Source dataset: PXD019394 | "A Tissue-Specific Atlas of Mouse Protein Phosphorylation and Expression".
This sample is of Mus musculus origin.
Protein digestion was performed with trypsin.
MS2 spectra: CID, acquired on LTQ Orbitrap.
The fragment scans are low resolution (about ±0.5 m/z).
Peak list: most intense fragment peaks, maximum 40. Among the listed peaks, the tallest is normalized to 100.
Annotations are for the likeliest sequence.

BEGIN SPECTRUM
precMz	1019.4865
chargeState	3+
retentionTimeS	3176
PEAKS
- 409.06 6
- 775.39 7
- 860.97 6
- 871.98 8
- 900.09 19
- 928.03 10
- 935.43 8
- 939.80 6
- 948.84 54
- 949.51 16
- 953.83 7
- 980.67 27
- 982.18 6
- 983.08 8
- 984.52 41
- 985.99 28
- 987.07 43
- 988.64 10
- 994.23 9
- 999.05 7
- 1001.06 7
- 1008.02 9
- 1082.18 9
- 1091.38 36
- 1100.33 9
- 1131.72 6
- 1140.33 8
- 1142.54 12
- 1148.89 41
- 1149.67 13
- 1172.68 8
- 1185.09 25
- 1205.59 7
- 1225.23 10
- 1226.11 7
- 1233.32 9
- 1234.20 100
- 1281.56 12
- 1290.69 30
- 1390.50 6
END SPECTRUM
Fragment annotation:
775.39: y6
860.97: y23(3+)
900.09: y16-H3PO4(2+) or y15(2+)
935.43: y17-H3PO4(2+)
939.80: y16-H2O(2+)
948.84: y16(2+)
982.18: y26(3+)
984.52: y17(2+)
985.99: y18-H3PO4(2+)
987.07: precursor-H3PO4(3+)
988.64: b9
1091.38: y19(2+)
1100.33: y20-H3PO4(2+)
1142.54: b11-H2O
1148.89: y20(2+)
1185.09: y22-H3PO4(2+)
1205.59: y21(2+)
1225.23: y22-H2O(2+)
1234.20: y22(2+)
1281.56: y23-H2O(2+)
1290.69: y23(2+)
Interpretation: LYSLLGIDLTAPSNNSSPRDS(+79.97)PC(+57.02)KENK
Posterior probability: 45%
Not ruled out: LYSLLGIDLTAPSNNSS(+79.97)PRDSPC(+57.02)KENK, 25%; LYSLLGIDLTAPSNNS(+79.97)SPRDSPC(+57.02)KENK, 10%; LYSLLGIDLTAPS(+79.97)NNSSPRDSPC(+57.02)KENK, 10%
Positional isomers that this scan does not fully resolve.
Organism: Mus musculus | Precursor neutral mass: 3055.438 Da